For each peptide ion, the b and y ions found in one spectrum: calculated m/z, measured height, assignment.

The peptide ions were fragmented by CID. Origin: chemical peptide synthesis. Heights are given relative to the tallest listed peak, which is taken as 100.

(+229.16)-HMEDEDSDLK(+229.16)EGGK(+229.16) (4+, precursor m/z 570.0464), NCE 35
pic 553.608 / 100 (b10+++)
pic 594.737 / 62 (b8++)
pic 488.813 / 43 (y5++)
pic 596.622 / 41 (b11+++)
pic 493.708 / 39 (b6++)
pic 490.319 / 37 (y3)
pic 619.361 / 33 (y4)
pic 545.355 / 29 (y6++)
pic 646.385 / 28 (y8++)
pic 602.869 / 23 (y7++)
pic 433.297 / 18 (y2)
pic 703.898 / 18 (y9++)
pic 436.195 / 17 (b5++)
pic 371.673 / 16 (b4++)
pic 537.224 / 16 (b7++)
pic 651.279 / 16 (b9++)
pic 615.629 / 14 (b12+++)
pic 498.270 / 12 (b2)
pic 376.276 / 9 (y1)
pic 314.160 / 8 (b3++)
pic 367.229 / 7 (b1)
pic 825.933 / 7 (y11++)
pic 829.908 / 7 (b10++)
pic 627.312 / 6 (b3)
pic 768.419 / 6 (y10++)
pic 593.972 / 5 (y12+++)
pic 637.652 / 5 (y13+++)
pic 431.259 / 3 (y8+++)
pic 512.615 / 3 (y10+++)
pic 634.637 / 3 (b13+++)
pic 742.339 / 3 (b4)
pic 871.382 / 3 (b5)
pic 245.663 / 2 (y3++)
pic 249.638 / 2 (b2++)
pic 363.906 / 2 (y6+++)
pic 402.248 / 2 (y7+++)
pic 469.601 / 2 (y9+++)
pic 894.430 / 2 (b11++)
pic 986.409 / 2 (b6)
pic 1188.468 / 2 (b8)
pic 217.152 / 1 (y2++)
pic 890.454 / 1 (y12++)

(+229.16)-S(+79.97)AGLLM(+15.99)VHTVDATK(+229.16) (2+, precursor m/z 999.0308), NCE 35
pic 548.361 / 100 (y3)
pic 863.504 / 41 (y6)
pic 1449.701 / 26 (b11)
pic 663.387 / 23 (y4)
pic 376.276 / 21 (y1)
pic 762.456 / 17 (y5)
pic 1099.631 / 17 (y8)
pic 751.395 / 16 (b5)
pic 898.431 / 13 (b6)
pic 638.311 / 12 (b4)
pic 1359.750 / 12 (y10)
pic 800.950 / 11 (y13++)
pic 1246.666 / 9 (y9)
pic 397.169 / 8 (b1)
pic 811.397 / 8 (b13++)
pic 477.323 / 7 (y2)
pic 1134.558 / 7 (b8)
pic 1334.674 / 6 (b10)
pic 550.319 / 5 (y8++)
pic 1529.856 / 5 (y12)
pic 1600.893 / 5 (y13)
pic 525.227 / 3 (b3)
pic 736.921 / 3 (y11++)
pic 1000.562 / 3 (y7)
pic 1472.834 / 3 (y11)
pic 765.432 / 2 (y12++)
pic 1621.786 / 2 (b13)
pic 468.206 / 1 (b2)
pic 725.354 / 1 (b11++)
pic 760.873 / 1 (b12++)
pic 1235.606 / 1 (b9)
pic 1520.738 / 1 (b12)

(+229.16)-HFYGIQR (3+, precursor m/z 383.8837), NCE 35
pic 473.283 / 100 (y4)
pic 367.229 / 62 (b1)
pic 514.298 / 38 (b2)
pic 339.184 / 28 (b3++)
pic 636.346 / 17 (y5)
pic 257.652 / 12 (b2++)
pic 303.178 / 12 (y2)
pic 318.677 / 9 (y5++)
pic 416.262 / 8 (y3)
pic 392.211 / 7 (y6++)
pic 175.119 / 3 (y1)
pic 184.118 / 3 (b1++)
pic 488.266 / 3 (b6++)
pic 734.382 / 3 (b4)
pic 208.634 / 1 (y3++)
pic 424.237 / 1 (b5++)
pic 677.361 / 1 (b3)
pic 783.415 / 1 (y6)

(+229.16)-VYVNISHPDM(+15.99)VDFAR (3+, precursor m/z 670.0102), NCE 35
pic 966.435 / 100 (y8)
pic 808.403 / 78 (b12++)
pic 905.529 / 74 (b6)
pic 393.224 / 48 (y3)
pic 705.413 / 35 (b4)
pic 818.497 / 35 (b5)
pic 508.251 / 26 (y4)
pic 521.798 / 22 (b7++)
pic 483.721 / 17 (y8++)
pic 627.838 / 17 (b9++)
pic 1042.588 / 17 (b7)
pic 591.370 / 13 (b3)
pic 754.355 / 13 (y6)
pic 917.456 / 13 (b14++)
pic 492.302 / 9 (b2)
pic 552.251 / 9 (y9++)
pic 840.396 / 9 (y14++)
pic 869.382 / 9 (y7)
pic 881.937 / 9 (b13++)
pic 607.320 / 4 (y5)
pic 701.355 / 4 (b10++)
pic 1103.494 / 4 (y9)

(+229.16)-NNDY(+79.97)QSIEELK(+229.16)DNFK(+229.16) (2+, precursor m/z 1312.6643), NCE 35
pic 637.387 / 100 (y3)
pic 573.283 / 79 (b3)
pic 1026.526 / 77 (y12++)
pic 1222.756 / 68 (y6)
pic 1987.941 / 64 (b12)
pic 1273.530 / 61 (b8)
pic 1109.672 / 47 (y5)
pic 752.414 / 41 (y4)
pic 1480.841 / 41 (y8)
pic 1872.914 / 33 (b11)
pic 1402.573 / 32 (b9)
pic 1351.799 / 31 (y7)
pic 1031.403 / 29 (b6)
pic 1084.040 / 29 (y13++)
pic 1125.030 / 29 (b14++)
pic 994.474 / 25 (b12++)
pic 944.371 / 24 (b5)
pic 1051.496 / 23 (b13++)
pic 1515.657 / 22 (b10)
pic 740.924 / 21 (y8++)
pic 1680.957 / 19 (y10)
pic 936.961 / 18 (b11++)
pic 1593.925 / 14 (y9)
pic 1144.487 / 13 (b7)
pic 905.012 / 12 (y11++)
pic 376.276 / 10 (y1)
pic 816.313 / 10 (b4)
pic 1809.016 / 9 (y11)
pic 523.344 / 8 (y2)
pic 840.982 / 6 (y10++)
pic 458.256 / 5 (b2)
pic 797.466 / 4 (y9++)
pic 676.403 / 1 (y7++)

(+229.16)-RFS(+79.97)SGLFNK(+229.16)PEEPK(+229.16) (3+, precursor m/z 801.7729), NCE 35
pic 473.328 / 100 (y2)
pic 852.490 / 98 (y11++)
pic 828.466 / 82 (y5)
pic 602.371 / 65 (y3)
pic 965.995 / 58 (b12++)
pic 376.276 / 55 (y1)
pic 723.922 / 53 (y8++)
pic 780.464 / 53 (y9++)
pic 788.426 / 43 (b9++)
pic 901.474 / 32 (b11++)
pic 650.387 / 25 (y7++)
pic 593.366 / 24 (y6++)
pic 1446.836 / 18 (y8)
pic 957.476 / 14 (b6)
pic 731.414 / 13 (y4)
pic 1014.521 / 12 (b13++)
pic 787.370 / 11 (b4)
pic 386.271 / 10 (b1)
pic 1218.587 / 8 (b8)
pic 533.340 / 7 (b2)
pic 700.338 / 7 (b3)
pic 844.392 / 7 (b5)
pic 808.974 / 6 (y10++)
pic 1009.524 / 5 (y13++)
pic 1104.544 / 5 (b7)
pic 552.776 / 4 (b7++)
pic 935.989 / 4 (y12++)
pic 609.797 / 3 (b8++)
pic 836.952 / 3 (b10++)
pic 1185.724 / 3 (y6)
pic 301.689 / 2 (y3++)
pic 1299.767 / 2 (y7)
pic 414.737 / 1 (y5++)
pic 1575.845 / 1 (b9)